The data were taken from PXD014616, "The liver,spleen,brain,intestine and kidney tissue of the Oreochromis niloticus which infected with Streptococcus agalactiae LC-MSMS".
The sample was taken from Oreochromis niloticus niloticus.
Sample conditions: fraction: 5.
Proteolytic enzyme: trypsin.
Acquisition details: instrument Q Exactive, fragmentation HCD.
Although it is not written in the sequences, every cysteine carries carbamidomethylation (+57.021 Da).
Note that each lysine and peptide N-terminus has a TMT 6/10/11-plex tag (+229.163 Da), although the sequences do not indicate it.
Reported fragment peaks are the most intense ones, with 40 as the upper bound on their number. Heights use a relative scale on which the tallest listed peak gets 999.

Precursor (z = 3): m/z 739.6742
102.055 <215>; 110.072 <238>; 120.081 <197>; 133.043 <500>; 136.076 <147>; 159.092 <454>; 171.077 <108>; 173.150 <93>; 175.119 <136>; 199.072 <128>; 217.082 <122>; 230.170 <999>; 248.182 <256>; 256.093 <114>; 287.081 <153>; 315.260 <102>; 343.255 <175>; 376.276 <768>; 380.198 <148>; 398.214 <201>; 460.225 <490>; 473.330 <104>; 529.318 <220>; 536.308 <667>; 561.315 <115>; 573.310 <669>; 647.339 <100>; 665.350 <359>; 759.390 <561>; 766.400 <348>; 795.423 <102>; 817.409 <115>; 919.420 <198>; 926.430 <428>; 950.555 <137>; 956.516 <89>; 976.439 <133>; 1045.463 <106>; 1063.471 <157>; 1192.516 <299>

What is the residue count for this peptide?
Length: 14 residues.

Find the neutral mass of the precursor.
Neutral mass: 2216.001 Da; formula: (m/z − 1.00728) × 3.

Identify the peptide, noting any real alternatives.
DDIWCGSEVCTECK (confidence 99%)

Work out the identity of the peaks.
mz,ion
230.170,tag ion
376.276,y1
573.310,b3
536.308,y2
759.390,b4
133.043,Imm-C(cam)
460.225,b2
159.092,Imm-W
926.430,y5
665.350,y3
766.400,y4
1192.516,b8
102.055,Imm-E
919.420,b5
1063.471,b7
976.439,b6
199.072,internal-SE-H2O
217.082,internal-SE
1045.463,b7-H2O
647.339,y3-H2O

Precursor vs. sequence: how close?
The theoretical value, m/z 739.6724, yields a relative error of +2.4 ppm.